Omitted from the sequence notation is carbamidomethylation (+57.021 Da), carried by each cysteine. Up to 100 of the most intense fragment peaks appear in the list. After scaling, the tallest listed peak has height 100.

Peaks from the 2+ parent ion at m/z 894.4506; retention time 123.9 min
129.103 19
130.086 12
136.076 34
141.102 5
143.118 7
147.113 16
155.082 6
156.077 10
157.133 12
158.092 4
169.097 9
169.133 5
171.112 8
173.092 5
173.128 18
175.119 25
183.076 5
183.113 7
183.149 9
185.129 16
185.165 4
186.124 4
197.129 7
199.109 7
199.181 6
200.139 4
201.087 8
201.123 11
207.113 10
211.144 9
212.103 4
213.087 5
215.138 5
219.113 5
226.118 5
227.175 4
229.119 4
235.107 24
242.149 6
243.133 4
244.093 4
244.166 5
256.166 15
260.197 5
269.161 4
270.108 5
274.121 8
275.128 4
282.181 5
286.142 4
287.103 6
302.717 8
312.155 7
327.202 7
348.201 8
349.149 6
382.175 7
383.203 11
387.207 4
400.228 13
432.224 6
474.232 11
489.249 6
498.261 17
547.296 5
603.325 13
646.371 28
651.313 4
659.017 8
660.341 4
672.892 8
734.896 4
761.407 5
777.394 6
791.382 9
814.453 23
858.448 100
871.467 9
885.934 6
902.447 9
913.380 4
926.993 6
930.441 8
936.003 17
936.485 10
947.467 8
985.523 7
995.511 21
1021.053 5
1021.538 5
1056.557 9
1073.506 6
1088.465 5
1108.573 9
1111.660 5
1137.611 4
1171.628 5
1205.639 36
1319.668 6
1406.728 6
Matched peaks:
136.076 immonium Y
155.082 internal-PG
158.092 y1-NH3
175.119 y1
183.149 internal-PL-CO
207.113 a2
211.144 internal-PL
212.103 internal-NP
213.087 internal-PD
219.113 internal-AF
226.118 internal-PGA
235.107 b2
312.155 internal-PDV
348.201 internal-PLH
349.149 internal-FSN
382.175 b3
383.203 y4-NH3
400.228 y4
489.249 y9-H2O 2+
498.261 y9 2+
547.296 y5
603.325 y11 2+
646.371 y6
660.341 y12 2+
761.407 y7
777.394 y14 2+
858.448 y8
885.934 p-NH3 2+
902.447 a8
930.441 b8
995.511 y9
1108.573 y10
1205.639 y11
1319.668 y12
1406.728 y13
Top candidate: YAFSNPLHPDVFPGAR (99%)
Modified residues: none
Elemental formula: C84H118N22O22
Calculated mass: 1786.8791 Da
Mass error: +4.2 ppm
Intensity explained: 50%
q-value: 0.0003
Measured neutral mass: 1786.887 Da

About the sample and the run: The study's record names Caenorhabditis elegans and Homo sapiens. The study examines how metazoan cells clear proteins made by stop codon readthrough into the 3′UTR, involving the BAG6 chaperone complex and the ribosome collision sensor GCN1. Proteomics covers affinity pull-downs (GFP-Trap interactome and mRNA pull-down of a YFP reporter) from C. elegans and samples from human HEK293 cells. Cleaved with trypsin. The measurements used Q Exactive HF as the mass spectrometer and HCD for fragmentation.